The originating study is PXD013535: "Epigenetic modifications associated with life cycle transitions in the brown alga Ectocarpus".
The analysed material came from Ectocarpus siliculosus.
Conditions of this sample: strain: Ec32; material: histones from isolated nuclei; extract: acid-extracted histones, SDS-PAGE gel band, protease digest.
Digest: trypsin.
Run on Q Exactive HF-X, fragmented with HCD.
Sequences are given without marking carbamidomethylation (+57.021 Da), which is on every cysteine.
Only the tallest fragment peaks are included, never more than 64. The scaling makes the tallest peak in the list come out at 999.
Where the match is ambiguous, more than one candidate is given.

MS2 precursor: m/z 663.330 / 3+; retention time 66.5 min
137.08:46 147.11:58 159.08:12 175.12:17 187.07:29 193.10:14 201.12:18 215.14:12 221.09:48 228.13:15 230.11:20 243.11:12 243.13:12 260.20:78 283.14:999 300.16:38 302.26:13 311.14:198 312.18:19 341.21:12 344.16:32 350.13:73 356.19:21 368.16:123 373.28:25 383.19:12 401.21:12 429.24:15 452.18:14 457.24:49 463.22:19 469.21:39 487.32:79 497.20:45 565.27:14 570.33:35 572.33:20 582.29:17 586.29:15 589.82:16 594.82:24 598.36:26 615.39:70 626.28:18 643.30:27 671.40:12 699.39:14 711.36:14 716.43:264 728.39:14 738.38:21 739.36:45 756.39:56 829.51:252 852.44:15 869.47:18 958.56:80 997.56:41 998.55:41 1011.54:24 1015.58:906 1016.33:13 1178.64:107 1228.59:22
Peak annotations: y1 175.12 | b2 201.12 | y2 312.18 | b4 429.24 | y4 572.33 | y10^2+ 586.29 | y5 671.40 | y9 1011.54 | y11 1228.59
Likeliest peptide: LSVEAM(ox)LGCGPGEVFIHR
P(correct): 90%
Modifications: oxidation on M6
Chemical formula: C86H138N24O26S2
Share of listed intensity explained: 4%
Cleavages seen: 9 of 17
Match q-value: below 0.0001
Protein: carbonic anhydrase (Esi_0368_0022, D8LLJ1)
Taxon: Ectocarpus siliculosus
Probably co-isolated: FYGELTQNILK (2+), giving y1 147.11 | y2 260.20 | b2 311.14 | b3 368.16 | y3 373.28 | y4 487.32 | b4 497.20 | y5 615.39 | y6 716.43 | y7 829.51 | y8 958.56 | y9 1015.58 | y10 1178.64